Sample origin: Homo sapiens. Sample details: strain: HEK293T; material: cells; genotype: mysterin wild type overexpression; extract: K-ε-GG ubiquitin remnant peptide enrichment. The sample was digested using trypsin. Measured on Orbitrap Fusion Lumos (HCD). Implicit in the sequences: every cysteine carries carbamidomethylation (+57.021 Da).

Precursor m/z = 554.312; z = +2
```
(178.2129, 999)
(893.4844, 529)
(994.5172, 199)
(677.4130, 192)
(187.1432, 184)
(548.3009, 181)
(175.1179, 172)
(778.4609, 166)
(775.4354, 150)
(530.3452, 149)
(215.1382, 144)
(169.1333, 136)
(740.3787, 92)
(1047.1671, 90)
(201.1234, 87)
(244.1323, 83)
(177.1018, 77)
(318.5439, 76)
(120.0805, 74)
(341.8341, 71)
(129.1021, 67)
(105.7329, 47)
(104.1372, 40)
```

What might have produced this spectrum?
LTDTFLK(+114.04)R
Estimated confidence: high, 99%

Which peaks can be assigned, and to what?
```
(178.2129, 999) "unassigned"
(893.4844, 529) "y6"
(994.5172, 199) "y7"
(677.4130, 192) "y4"
(187.1432, 184) "a2"
(548.3009, 181) "unassigned"
(175.1179, 172) "y1"
(778.4609, 166) "y5"
(775.4354, 150) "unassigned"
(530.3452, 149) "y3"
(215.1382, 144) "b2"
(169.1333, 136) "unassigned"
(740.3787, 92) "unassigned"
(1047.1671, 90) "unassigned"
(201.1234, 87) "unassigned"
(244.1323, 83) "unassigned"
(177.1018, 77) "unassigned"
(318.5439, 76) "unassigned"
(120.0805, 74) "imm F"
(341.8341, 71) "unassigned"
(129.1021, 67) "unassigned"
(105.7329, 47) "unassigned"
(104.1372, 40) "unassigned"
```

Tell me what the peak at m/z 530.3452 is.
Peak m/z 530.3452 -> y3: the last 3 residues (LKR), charge 1+.